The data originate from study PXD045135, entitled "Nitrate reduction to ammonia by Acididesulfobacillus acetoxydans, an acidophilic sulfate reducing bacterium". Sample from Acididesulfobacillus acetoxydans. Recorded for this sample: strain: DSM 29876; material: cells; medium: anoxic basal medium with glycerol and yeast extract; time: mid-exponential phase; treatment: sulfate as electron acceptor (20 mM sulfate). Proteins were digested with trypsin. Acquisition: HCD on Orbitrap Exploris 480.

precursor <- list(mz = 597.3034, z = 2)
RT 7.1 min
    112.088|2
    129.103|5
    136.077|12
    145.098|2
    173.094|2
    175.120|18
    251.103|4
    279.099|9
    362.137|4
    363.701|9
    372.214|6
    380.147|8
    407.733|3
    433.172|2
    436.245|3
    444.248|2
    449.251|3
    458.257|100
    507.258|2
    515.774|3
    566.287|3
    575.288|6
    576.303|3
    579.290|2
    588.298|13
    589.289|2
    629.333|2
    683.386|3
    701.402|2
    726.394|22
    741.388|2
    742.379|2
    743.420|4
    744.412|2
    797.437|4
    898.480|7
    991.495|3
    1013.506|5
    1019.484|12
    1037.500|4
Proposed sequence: YDTAPSRVER
Estimated probability: 99%
Elemental formula: C50H80N16O18
Matched intensity: 86%
Bond coverage: 5 of 9
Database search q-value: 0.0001
Source protein: Stage 0 sporulation protein A homolog (DEACI_1839, A0A8S0XBF9)
Organism: Acididesulfobacillus acetoxydans
Explained peaks: 175.12 (y1); 743.42 (y6); 372.21 (y6++); 407.73 (y7++); 458.26 (y8++); 515.77 (y9++); 279.10 (b2); 380.15 (b3); 1019.48 (b9); 726.39 (y6-NH3); 363.70 (y6-NH3++); 797.44 (y7-NH3); 898.48 (y8-NH3); 449.25 (y8-H2O++); 1013.51 (y9-NH3); 507.26 (y9-NH3++); 362.14 (b3-H2O); 433.17 (b4-H2O); 251.10 (a2); 991.50 (a9); 588.30 (precursor-H2O++); 145.10 (int TA-CO); 173.09 (int TA); 112.09 (R-NH3 immonium); 136.08 (Y immonium)